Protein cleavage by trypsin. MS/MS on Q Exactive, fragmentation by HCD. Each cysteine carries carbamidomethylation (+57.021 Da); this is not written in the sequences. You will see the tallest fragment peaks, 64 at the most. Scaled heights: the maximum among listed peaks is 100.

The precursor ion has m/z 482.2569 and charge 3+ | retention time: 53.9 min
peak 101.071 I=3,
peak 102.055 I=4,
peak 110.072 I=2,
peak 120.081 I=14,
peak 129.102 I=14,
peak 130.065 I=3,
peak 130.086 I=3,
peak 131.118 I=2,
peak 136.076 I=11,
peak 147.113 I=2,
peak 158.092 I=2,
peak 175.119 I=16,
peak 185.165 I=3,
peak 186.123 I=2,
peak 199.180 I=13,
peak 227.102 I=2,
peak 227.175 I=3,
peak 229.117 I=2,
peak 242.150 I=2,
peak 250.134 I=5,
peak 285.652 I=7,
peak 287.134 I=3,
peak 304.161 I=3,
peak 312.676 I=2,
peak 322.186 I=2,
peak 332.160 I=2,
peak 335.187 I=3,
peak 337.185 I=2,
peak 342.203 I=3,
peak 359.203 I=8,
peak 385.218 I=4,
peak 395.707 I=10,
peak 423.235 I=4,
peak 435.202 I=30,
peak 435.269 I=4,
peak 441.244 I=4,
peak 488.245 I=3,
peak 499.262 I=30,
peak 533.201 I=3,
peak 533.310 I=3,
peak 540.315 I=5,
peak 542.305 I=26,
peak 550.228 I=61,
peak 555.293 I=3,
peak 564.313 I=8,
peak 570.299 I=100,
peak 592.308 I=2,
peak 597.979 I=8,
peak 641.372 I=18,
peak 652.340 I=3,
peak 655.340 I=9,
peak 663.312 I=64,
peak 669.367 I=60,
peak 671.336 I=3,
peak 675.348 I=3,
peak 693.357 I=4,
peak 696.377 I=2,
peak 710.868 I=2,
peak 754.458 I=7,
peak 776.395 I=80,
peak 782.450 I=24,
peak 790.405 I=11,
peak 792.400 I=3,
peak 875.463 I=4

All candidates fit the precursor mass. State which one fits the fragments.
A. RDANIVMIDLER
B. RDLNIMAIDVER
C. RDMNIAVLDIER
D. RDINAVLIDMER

Result: D, RDINAVLIDMER.

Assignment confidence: very strong, 99%
Annotation: 570.30 [b5], 776.40 [y6], 663.31 [y5], 550.23 [y4], 669.37 [b6], 499.26 [b4], 435.20 [y3], 542.31 [a5], 782.45 [b7], 641.37 [a6], 175.12 [y1], 199.18 [internal-LI-CO], 754.46 [a7], 285.65 [b5++], 250.13 [b4++], 875.46 [y7], 102.06 [Imm-E], 385.22 [b3], 227.18 [internal-LI], 287.13 [y2-NH3], 304.16 [y2], 335.19 [b6++], 652.34 [b6-NH3], 533.20 [y4-NH3], 342.20 [internal-LID], 332.16 [y5++], 158.09 [y1-NH3], 229.12 [internal-DI]